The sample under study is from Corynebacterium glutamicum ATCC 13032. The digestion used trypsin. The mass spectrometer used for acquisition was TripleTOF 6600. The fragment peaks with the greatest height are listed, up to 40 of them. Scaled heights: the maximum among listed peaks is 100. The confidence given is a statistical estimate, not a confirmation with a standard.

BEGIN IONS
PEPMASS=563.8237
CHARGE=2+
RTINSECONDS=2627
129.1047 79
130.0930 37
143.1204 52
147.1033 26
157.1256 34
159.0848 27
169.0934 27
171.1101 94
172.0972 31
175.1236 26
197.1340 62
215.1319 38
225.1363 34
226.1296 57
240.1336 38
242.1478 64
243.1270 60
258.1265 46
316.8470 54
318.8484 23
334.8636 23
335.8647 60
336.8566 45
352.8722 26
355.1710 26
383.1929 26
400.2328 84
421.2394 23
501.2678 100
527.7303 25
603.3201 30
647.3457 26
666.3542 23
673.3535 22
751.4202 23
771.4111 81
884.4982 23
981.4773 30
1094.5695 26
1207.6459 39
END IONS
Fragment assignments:
ion	m/z
y5	501.2678
y7 +AT	673.3535
b2 +GL	171.1101
b3 +A	242.1478
a2	143.1204
Best hit: GLAIVATPGAEK
Conf.: highly likely, 90%
PTMs: none
Calculated monoisotopic mass: 1125.6394 Da
Protein: Large ribosomal subunit protein bL9 (rplI, Q8NLG1)
Measured neutral mass: 1125.633 Da
Stretches of unproven order: G1-L2, I4-V5, A6-T7, P8-K12